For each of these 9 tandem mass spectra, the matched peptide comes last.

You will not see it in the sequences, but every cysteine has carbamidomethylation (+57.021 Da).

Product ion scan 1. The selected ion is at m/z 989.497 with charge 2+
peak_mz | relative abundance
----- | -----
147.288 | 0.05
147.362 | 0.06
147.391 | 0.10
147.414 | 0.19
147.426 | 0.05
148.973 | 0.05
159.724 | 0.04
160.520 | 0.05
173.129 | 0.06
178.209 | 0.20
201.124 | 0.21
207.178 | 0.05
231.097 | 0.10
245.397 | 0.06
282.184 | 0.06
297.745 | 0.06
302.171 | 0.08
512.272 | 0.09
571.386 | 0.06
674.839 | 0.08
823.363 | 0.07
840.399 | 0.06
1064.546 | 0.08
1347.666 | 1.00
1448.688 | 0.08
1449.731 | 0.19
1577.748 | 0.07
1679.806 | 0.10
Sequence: VTVTETPADKLTETSEEK
Estimated confidence: 90%
Backbone bonds with an ion: 6 of 17; Measured neutral mass: 1976.979 Da
Peak identities:
173.129 → a2
201.124 → b2
231.097 → internal TE
282.184 → b3-H2O
302.171 → internal TVT
512.272 → b5-H2O
823.363 → y7
1064.546 → y9
1347.666 → y12
1448.688 → y13
1577.748 → y14

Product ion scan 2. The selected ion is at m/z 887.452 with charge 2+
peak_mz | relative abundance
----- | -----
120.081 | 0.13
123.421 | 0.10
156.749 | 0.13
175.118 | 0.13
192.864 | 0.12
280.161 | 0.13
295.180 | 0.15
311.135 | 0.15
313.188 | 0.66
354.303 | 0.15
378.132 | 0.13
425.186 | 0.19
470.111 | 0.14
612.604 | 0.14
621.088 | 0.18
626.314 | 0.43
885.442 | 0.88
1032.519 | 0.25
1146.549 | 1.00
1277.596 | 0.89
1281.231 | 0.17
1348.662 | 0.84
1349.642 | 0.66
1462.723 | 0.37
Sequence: QALLAMNFPEEQLNR
Estimated confidence: 90%
Backbone bonds with an ion: 6 of 14; Measured neutral mass: 1772.889 Da
Peak identities:
120.081 → Imm-F
175.118 → y1
295.180 → b3-H2O
313.188 → b3
885.442 → y7
1032.519 → y8
1146.549 → y9
1277.596 → y10

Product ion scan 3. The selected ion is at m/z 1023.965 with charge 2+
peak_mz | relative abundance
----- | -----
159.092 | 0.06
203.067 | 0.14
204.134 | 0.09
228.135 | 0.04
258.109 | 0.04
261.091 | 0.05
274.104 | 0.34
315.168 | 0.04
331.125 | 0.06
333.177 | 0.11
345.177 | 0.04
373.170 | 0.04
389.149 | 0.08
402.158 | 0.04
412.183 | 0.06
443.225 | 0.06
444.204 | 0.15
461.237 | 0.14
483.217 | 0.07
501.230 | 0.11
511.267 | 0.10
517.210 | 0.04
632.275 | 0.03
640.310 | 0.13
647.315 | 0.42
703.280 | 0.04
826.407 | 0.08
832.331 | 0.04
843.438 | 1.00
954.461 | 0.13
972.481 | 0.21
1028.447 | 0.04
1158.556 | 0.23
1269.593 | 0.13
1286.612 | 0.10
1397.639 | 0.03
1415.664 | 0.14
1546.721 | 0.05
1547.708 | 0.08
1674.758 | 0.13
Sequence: SDAVGAMEQWEPVWQEGK
Estimated confidence: 99%
Backbone bonds with an ion: 13 of 17; Measured neutral mass: 2045.915 Da
Peak identities:
159.092 → Imm-W
203.067 → b2
204.134 → y2
228.135 → internal AVG
258.109 → internal EQ
261.091 → internal ME
274.104 → b3
315.168 → y3-H2O
333.177 → y3
345.177 → a4
373.170 → b4
389.149 → internal MEQ
412.183 → b5-H2O
443.225 → y4-H2O
444.204 → y4-NH3
461.237 → y4
483.217 → b6-H2O
501.230 → b6
511.267 → internal PVWQ
632.275 → b7
640.310 → internal PVWQE
647.315 → y5
826.407 → y7-NH3
843.438 → y7
954.461 → y8-H2O
972.481 → y8
1158.556 → y9
1269.593 → y10-NH3
1286.612 → y10
1397.639 → y11-H2O
1415.664 → y11
1674.758 → y14

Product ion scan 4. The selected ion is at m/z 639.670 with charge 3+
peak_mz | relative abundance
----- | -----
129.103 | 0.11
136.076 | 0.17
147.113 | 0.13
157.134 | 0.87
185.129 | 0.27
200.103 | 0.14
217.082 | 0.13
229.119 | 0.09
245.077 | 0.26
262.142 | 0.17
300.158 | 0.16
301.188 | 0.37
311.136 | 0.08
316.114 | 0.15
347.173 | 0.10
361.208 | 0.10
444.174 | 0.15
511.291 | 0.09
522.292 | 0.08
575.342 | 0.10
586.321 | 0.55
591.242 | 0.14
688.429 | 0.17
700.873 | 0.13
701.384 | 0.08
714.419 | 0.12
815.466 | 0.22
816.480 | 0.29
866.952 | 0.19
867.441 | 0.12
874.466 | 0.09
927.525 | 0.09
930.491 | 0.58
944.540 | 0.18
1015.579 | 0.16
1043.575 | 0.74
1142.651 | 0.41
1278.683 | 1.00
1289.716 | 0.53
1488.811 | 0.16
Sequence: ALDEAQFVIDTKPSTPGK
Estimated confidence: 99%
Backbone bonds with an ion: 12 of 17; Measured neutral mass: 1915.988 Da
Peak identities:
129.103 → y1-H2O
147.113 → y1
157.134 → a2
185.129 → b2
200.103 → internal AQ
217.082 → internal DT
229.119 → internal LD
245.077 → internal DE
300.158 → b3
301.188 → y3
316.114 → internal DEA
347.173 → internal AQF
444.174 → internal DEAQ
522.292 → y10 2+
586.321 → y6
700.873 → y13-NH3 2+
714.419 → y7
815.466 → y8
866.952 → y16 2+
930.491 → y9
1043.575 → y10
1142.651 → y11
1289.716 → y12
1488.811 → y14

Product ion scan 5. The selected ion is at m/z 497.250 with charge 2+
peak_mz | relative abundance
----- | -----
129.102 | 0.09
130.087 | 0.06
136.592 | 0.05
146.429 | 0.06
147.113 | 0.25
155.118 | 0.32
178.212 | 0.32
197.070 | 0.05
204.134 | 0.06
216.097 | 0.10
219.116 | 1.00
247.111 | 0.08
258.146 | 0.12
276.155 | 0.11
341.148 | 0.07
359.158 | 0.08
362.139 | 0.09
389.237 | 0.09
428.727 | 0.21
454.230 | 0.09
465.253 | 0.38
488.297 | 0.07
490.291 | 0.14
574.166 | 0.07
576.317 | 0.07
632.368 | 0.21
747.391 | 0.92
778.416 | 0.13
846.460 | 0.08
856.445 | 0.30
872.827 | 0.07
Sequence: M[Oxidation]VDAATIEK
Estimated confidence: 99%
Backbone bonds with an ion: 7 of 8; Measured neutral mass: 992.485 Da
Peak identities:
129.102 → y1-H2O
130.087 → y1-NH3
147.113 → y1
219.116 → a2
247.111 → b2
258.146 → y2-H2O
276.155 → y2
359.158 → internal DAAT
362.139 → b3
389.237 → y3
465.253 → precursor-CH4SO 2+
490.291 → y4
632.368 → y6
747.391 → y7
846.460 → y8

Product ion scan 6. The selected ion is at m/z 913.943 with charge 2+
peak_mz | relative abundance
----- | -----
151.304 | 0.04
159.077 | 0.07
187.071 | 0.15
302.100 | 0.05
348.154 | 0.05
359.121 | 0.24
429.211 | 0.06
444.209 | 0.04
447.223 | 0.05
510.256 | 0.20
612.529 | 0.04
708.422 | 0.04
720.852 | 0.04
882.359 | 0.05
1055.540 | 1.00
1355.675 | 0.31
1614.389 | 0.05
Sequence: DADGISNVPYSVVSFEK
Estimated confidence: 90%
Backbone bonds with an ion: 6 of 16; Measured neutral mass: 1825.871 Da
Peak identities:
159.077 → a2
187.071 → b2
302.100 → b3
348.154 → internal PYS
359.121 → b4
447.223 → internal VPYS
510.256 → y4
1055.540 → y9
1355.675 → y12

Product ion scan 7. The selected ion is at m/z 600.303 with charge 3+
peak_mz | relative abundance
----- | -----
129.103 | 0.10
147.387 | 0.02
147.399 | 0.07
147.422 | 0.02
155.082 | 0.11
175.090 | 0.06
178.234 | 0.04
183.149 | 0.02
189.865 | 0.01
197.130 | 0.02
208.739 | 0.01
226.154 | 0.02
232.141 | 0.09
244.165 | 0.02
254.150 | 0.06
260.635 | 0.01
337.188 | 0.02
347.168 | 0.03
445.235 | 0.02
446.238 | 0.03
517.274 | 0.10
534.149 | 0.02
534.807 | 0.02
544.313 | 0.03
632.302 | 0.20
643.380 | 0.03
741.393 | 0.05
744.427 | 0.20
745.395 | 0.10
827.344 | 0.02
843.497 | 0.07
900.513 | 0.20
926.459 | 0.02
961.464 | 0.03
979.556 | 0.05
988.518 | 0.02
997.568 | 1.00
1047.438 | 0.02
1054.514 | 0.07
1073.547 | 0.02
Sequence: KVPGQGSSPSELDAVDGR
Estimated confidence: 90%
Backbone bonds with an ion: 8 of 17; Measured neutral mass: 1797.887 Da
Peak identities:
232.141 → y2
254.150 → internal VPG
347.168 → y3
446.238 → y4
517.274 → y5
632.302 → y6
741.393 → b8
745.395 → y7
961.464 → y9
1054.514 → b11

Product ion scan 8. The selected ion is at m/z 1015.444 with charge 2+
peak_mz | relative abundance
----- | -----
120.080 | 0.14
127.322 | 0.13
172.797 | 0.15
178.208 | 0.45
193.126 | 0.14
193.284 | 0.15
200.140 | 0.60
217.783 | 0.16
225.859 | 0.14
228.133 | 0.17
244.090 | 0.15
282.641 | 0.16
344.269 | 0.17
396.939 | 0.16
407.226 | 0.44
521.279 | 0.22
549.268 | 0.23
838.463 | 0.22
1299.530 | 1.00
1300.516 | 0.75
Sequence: NLQDFLSTDCAEDNPYK
Estimated confidence: 90%
Backbone bonds with an ion: 4 of 16; Measured neutral mass: 2028.873 Da
Peak identities:
120.080 → Imm-F
200.140 → a2
228.133 → b2
244.090 → internal QD
407.226 → y3
521.279 → y4
1299.530 → y11

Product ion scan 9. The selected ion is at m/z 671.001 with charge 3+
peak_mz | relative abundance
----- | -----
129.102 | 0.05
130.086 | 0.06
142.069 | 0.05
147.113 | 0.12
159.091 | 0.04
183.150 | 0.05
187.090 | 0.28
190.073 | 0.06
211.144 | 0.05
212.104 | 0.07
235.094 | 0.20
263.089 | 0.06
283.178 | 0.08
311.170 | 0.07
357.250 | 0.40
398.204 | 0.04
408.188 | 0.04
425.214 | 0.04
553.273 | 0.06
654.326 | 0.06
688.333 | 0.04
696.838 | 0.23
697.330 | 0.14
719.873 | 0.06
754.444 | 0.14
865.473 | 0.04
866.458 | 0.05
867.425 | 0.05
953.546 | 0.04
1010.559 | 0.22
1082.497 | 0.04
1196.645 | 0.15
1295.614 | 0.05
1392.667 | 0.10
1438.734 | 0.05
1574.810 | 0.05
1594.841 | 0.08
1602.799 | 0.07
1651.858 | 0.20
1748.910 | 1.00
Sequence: MMPGGVNQWGAQGPKDPIK
Estimated confidence: 99%
Backbone bonds with an ion: 10 of 18; Measured neutral mass: 2009.981 Da
Peak identities:
129.102 → y1-H2O
130.086 → y1-NH3
147.113 → y1
159.091 → Imm-W
183.150 → internal PI-CO
211.144 → internal PI
212.104 → internal PGG
235.094 → a2
263.089 → b2
283.178 → internal GPK
311.170 → internal PGGV
357.250 → y3
398.204 → internal GPKD
425.214 → internal PGGVN
553.273 → internal PGGVNQ
719.873 → y13 2+
754.444 → y7
865.473 → y8-NH3
866.458 → y17-NH3 2+
953.546 → y9
1010.559 → y10
1196.645 → y11
1438.734 → y13
1594.841 → y15
1651.858 → y16
1748.910 → y17

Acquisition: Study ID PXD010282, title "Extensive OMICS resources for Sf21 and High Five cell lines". Organisms in this study: Spodoptera frugiperda and Trichoplusia ni. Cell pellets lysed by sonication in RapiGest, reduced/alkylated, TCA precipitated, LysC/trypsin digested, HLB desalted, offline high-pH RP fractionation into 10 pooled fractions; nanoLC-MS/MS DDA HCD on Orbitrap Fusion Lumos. The enzyme used for digestion was trypsin. Peaks come from MaxQuant's processed lists, in which most multiply charged fragments are given as 1+.